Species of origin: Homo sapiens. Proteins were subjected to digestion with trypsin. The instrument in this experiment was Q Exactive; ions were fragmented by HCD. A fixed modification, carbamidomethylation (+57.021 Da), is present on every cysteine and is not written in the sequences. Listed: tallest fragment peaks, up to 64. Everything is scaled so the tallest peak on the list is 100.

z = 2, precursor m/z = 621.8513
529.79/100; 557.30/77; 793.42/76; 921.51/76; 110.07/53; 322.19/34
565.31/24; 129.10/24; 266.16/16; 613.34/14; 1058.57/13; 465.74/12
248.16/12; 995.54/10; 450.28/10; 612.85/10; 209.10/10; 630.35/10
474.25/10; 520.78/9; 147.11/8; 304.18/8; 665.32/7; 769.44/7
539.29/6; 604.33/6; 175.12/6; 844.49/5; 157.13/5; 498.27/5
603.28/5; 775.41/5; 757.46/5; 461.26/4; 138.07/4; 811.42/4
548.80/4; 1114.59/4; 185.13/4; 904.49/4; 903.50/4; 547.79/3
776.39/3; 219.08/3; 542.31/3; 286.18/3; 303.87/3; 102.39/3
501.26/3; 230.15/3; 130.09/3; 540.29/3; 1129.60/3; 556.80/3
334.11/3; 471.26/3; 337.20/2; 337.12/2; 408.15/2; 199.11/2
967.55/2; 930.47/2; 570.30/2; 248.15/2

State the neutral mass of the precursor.
(m/z − 1.00728) × 2 = 1241.688 Da.

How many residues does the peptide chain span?
10 residues in total.

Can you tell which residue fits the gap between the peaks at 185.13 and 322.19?
A residue mass of 137.06, that of histidine (H), matches the observed gap of 137.06.

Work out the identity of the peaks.
y1 147.11; y2 248.16; y4 474.25; y5 630.35; y6 793.42; y7 921.51; y7++ 461.26; y8 1058.57; y8++ 529.79; y9 1129.60; y9++ 565.31; b2 185.13; b3 322.19; b4 450.28; b5 613.34; b6 769.44; b8 995.54; b8++ 498.27; b9++ 548.80; y1-H2O 129.10; y1-NH3 130.09; y2-H2O 230.15; y6-H2O 775.41; y6-NH3 776.39; y7-H2O 903.50; y7-NH3 904.49; y8-H2O++ 520.78; y9-NH3++ 556.80; b3-H2O 304.18; b9-NH3++ 540.29; a2 157.13; a8 967.55; p-H2O++ 612.85; int. AH 209.10; int. HK 266.16; int. AHK 337.20; H immonium 110.07

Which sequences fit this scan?
* LAHKYRPETK	0.99

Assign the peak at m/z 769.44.
Peak at m/z 769.44, assigned b6: the first 6 residues (LAHKYR), charge 1+.